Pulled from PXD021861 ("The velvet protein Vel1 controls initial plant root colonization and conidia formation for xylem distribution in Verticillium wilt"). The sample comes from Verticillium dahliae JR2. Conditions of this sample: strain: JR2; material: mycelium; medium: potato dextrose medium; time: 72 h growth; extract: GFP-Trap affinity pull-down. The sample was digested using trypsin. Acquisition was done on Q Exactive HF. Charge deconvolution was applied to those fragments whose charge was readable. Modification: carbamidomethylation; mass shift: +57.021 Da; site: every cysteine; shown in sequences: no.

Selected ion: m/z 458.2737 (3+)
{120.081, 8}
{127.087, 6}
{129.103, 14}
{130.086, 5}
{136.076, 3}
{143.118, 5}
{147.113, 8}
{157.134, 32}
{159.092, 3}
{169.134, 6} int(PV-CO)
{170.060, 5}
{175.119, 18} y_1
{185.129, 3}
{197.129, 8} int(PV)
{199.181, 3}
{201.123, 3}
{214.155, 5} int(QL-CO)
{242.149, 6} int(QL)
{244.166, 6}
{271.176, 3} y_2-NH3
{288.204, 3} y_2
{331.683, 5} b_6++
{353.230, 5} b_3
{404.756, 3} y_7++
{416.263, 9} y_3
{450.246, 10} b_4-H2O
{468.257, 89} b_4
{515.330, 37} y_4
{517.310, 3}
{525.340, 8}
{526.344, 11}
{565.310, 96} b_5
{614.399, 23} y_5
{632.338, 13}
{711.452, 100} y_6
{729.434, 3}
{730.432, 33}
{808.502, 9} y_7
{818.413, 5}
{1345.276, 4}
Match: RPVDPPPVVQLR (prob. 99%)
Modified residues: none; Molecular formula: C62H105N19O16; Share of listed intensity explained: 70%; Cleavages seen: 9 of 11; Precursor neutral mass: 1371.799 Da; Order not shown by the fragments: R1-V3